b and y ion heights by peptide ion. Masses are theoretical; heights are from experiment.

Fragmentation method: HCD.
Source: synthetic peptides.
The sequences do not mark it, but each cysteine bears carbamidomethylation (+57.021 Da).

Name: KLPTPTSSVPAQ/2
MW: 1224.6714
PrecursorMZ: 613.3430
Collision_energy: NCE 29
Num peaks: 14
147.076 45 y1
218.114 13 y2
242.186 3 b2
315.166 100 y3
414.235 2 y4
440.287 5 b4
504.790 2 b10^2
588.299 1 y6
725.419 1 b7
786.399 3 y8
812.451 4 b8
911.520 49 b9
984.500 2 y10
1079.609 11 b11

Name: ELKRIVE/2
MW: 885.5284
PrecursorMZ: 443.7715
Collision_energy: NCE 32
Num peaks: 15
148.060 57 y1
243.134 5 b2
247.129 27 y2
264.169 1 b4^2
320.711 2 b5^2
322.708 10 y5^2
360.213 2 y3
370.245 20 b6^2
379.250 30 y6^2
516.314 47 y4
527.330 8 b4
640.414 8 b5
644.409 100 y5
739.482 11 b6
757.493 14 y6

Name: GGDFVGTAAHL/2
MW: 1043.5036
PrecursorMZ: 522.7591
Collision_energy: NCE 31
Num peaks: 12
115.050 4 b2
230.077 33 b3
269.161 31 y2
340.198 9 y3
377.146 23 b4
408.224 2 y8^2
411.235 8 y4
476.214 9 b5
512.283 8 y5
569.304 100 y6
668.373 39 y7
815.441 6 y8

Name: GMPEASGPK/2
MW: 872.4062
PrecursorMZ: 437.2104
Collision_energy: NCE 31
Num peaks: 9
147.113 2 y1
189.069 5 b2
244.166 4 y2
301.187 6 y3
343.179 100 y7^2
388.219 7 y4
459.256 26 y5
588.299 29 y6
685.352 65 y7

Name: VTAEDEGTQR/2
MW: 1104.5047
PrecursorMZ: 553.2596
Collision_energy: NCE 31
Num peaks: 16
175.119 5 y1
201.123 41 b2
272.160 2 b3
303.178 4 y2
401.203 4 b4
404.225 3 y3
417.683 3 y7^2
453.202 8 y8^2
461.247 24 y4
503.725 12 y9^2
516.230 2 b5
590.289 23 y5
705.316 46 y6
834.359 42 y7
905.396 100 y8
1006.444 25 y9